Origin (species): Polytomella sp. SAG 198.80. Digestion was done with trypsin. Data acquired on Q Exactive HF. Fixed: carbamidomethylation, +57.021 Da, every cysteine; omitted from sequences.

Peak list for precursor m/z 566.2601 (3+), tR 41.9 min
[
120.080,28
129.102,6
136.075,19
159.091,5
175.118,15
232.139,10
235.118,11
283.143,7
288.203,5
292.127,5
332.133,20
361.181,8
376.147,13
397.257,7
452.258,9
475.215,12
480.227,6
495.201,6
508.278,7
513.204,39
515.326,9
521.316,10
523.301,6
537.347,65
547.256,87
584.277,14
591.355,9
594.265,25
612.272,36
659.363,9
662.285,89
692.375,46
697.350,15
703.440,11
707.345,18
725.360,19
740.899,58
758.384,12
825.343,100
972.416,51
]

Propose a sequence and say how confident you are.
HPDYVIFYDWEGR [99%]

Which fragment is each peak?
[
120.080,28 imm(F)
129.102,6 unknown
136.075,19 imm(Y)
159.091,5 imm(W)
175.118,15 y1
232.139,10 y2
235.118,11 b2
283.143,7 unknown
288.203,5 unknown
292.127,5 unknown
332.133,20 b3-18
361.181,8 y3
376.147,13 PDY internal
397.257,7 unknown
452.258,9 unknown
475.215,12 PDYV internal
480.227,6 unknown
495.201,6 unknown
508.278,7 unknown
513.204,39 b4
515.326,9 unknown
521.316,10 unknown
523.301,6 unknown
537.347,65 unknown
547.256,87 y4
584.277,14 y9-17(2+)
591.355,9 unknown
594.265,25 b5-18
612.272,36 b5
659.363,9 unknown
662.285,89 y5
692.375,46 unknown
697.350,15 unknown
703.440,11 unknown
707.345,18 b6-18
725.360,19 b6
740.899,58 unknown
758.384,12 unknown
825.343,100 y6
972.416,51 y7
]

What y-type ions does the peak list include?
y1, y2, y3, y4, y5, y6 and y7.

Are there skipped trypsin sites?
It has none.

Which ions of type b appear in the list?
b2, b4, b5 and b6.

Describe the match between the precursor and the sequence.
The computed m/z is 566.2633; the error is therefore -5.7 ppm.